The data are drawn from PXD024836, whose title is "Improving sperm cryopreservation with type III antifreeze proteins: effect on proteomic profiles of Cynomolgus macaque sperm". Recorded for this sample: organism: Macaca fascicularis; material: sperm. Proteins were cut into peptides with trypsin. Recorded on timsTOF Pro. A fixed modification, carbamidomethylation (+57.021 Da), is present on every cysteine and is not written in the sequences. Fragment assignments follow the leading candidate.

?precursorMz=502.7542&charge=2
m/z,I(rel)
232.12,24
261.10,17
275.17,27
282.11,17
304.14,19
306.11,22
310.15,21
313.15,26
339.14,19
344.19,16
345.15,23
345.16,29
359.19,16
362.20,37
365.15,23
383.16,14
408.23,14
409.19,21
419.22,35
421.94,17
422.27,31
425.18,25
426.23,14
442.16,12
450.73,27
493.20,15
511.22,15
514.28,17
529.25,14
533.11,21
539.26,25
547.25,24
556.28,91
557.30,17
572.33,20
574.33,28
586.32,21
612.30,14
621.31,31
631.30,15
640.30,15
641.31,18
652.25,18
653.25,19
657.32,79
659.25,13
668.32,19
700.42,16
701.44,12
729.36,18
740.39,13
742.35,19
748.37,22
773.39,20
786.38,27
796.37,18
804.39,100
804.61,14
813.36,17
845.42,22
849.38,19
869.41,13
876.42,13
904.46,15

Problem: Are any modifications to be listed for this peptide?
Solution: No, none.

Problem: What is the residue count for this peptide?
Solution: 9 residues long.

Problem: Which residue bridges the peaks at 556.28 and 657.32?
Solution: The residue mass of threonine (T) is 101.05, which matches the gap of 101.04.

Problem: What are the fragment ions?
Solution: {"y2": 275.17, "internal HGS": 282.11, "b6-H2O^2": 313.15, "y3-H2O": 344.19, "y3": 362.20, "internal THGS": 383.16, "y4": 419.22, "y5-NH3": 539.26, "y5": 556.28, "y6-NH3": 640.30, "y6": 657.32, "y7-H2O": 786.38, "y7": 804.39}

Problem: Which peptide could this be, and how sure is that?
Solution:
1) TVFTHGSQK | 99%

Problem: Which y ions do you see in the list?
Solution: y2, y3, y4, y5, y6 and y7.

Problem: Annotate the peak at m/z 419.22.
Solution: What appears at m/z 419.22 is y4, namely the last 4 residues (GSQK), charge 1+.

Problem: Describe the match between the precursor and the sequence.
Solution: Taking 502.7616 as the calculated m/z, the error equals -14.8 ppm.